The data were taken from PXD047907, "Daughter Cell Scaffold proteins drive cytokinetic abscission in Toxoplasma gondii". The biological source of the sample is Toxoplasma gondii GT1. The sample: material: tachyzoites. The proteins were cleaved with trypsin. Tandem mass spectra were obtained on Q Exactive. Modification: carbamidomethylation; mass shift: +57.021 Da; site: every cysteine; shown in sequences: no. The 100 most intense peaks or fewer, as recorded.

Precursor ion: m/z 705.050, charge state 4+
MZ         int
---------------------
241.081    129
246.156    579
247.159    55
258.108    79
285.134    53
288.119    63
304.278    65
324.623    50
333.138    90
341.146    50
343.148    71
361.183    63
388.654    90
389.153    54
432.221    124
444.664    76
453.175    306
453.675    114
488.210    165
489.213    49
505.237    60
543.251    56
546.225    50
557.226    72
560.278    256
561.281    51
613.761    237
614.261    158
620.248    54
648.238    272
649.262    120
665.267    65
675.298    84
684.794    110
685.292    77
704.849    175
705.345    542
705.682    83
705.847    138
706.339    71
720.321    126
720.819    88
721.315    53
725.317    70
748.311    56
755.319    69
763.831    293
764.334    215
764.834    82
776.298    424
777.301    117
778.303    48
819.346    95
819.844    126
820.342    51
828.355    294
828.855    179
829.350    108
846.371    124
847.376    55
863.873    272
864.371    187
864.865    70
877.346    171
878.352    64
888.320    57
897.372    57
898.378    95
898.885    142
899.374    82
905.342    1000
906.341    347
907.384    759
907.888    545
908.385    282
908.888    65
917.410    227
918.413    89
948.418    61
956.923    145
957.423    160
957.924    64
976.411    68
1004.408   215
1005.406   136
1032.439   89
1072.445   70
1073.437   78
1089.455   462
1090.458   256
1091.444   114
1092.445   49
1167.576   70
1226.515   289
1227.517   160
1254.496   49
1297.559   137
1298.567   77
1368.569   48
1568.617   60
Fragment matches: 905.34 [b7] | 907.38 [y19++] | 246.16 [y2] | 907.89 [y19++ iso1] | 1089.46 [y11] | 776.30 [b6] | 906.34 [b7 iso1] | 453.18 [b7++] | 828.36 [y17++] | 763.83 [y16++] | 1226.52 [y12] | 908.39 [y19++ iso2] | 648.24 [b5] | 863.87 [y18++] | 560.28 [y5] | 1090.46 [y11 iso1] | 613.76 [y12++] | 917.41 [y9] | 1004.41 [b8] | 764.33 [y16++ iso1] | 864.37 [y18++ iso1] | 828.86 [y17++ iso1] | 877.35 [a7] | 488.21 [b4] | 1227.52 [y12 iso1] | 957.42 [y20++ iso1] | 614.26 [y12++ iso1] | 956.92 [y20++] | 898.89 [y19-NH3++] | 1297.56 [y13] | 1005.41 [b8 iso1] | 720.32 [y15++] | 819.84 [y17-NH3++] | 846.37 [y8] | 432.22 [y4] | 777.30 [b6 iso1] | 453.68 [b7++ iso1] | 1091.44 [b9] | 684.79 [y14++] | 829.35 [y17++ iso2] | 819.35 [y17-H2O++] | 898.38 [y19-H2O++] | 388.65 [b6++] | 1032.44 [y10] | 918.41 [y9 iso1] | 720.82 [y15++ iso1] | 675.30 [y6] | 764.83 [y16++ iso2] | 258.11 [internal QE] | 1073.44 [b9-H2O] | 1298.57 [y13 iso1] | 685.29 [y14++ iso1] | 444.66 [b7-NH3++] | 864.87 [y18++ iso2] | 755.32 [y16-NH3++] | 976.41 [a8] | 908.89 [y19++ iso3] | 957.92 [y20++ iso2] | 878.35 [a7 iso1] | 361.18 [y3] | 288.12 [internal SAE] | 948.42 [y20-NH3++] | 888.32 [b7-NH3] | 543.25 [y5-NH3] | 847.38 [y8 iso1] | 247.16 [y2 iso1] | 389.15 [b6++ iso1] | 620.25 [a5] | 721.32 [y15++ iso2] | 561.28 [y5 iso1] | 820.34 [y17-NH3++ iso1] | 324.62 [b5++] | 546.23 [b9++] | 489.21 [b4 iso1] | 1092.45 [b9 iso1] | 778.30 [b6 iso2]
Suggested sequence: DRESCQEVSAESAAAHGDAGNDQADAR
Probability: 0.99
PTMs: only the fixed ones
Chemical formula: C107H169N39O49S
Calculated monoisotopic mass: 2816.1652 Da
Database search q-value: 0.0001
Taxon: Toxoplasma gondii
Order not shown by the fragments: D1-S4, G20-N21, A26-R27